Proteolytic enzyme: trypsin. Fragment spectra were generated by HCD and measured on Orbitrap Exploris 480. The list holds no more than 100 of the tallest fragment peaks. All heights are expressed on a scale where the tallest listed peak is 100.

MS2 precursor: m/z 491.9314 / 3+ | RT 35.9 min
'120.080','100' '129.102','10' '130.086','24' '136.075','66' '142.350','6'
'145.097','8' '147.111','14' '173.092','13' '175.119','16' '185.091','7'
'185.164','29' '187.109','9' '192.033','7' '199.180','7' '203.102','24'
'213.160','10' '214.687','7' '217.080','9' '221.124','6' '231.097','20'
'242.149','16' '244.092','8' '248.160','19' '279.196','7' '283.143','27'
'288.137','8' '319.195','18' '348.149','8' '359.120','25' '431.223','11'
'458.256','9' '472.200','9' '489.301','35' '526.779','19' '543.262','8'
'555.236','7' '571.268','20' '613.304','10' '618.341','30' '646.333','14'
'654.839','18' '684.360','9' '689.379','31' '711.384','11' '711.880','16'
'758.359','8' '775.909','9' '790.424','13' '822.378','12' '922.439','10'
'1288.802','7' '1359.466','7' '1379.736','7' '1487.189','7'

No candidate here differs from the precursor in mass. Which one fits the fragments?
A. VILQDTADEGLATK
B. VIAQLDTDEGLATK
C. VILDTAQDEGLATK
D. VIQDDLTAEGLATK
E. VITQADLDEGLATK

VIQDDLTAEGLATK, choice D. Matching the b and y ions to the spectrum gives 6 for A, 6 for B, 7 for C, 10 for D and 6 for E.

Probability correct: 99%
Peak annotations: 489.301 y5, 689.379 y7, 618.341 y6, 185.164 a2, 359.120 int. QDD, 130.086 y1-NH3, 571.268 b5, 248.160 y2, 319.195 y3, 242.149 int. GLA, 147.111 y1, 790.424 y8, 129.102 y1-H2O, 213.160 b2, 684.360 b6, 472.200 int. IQDD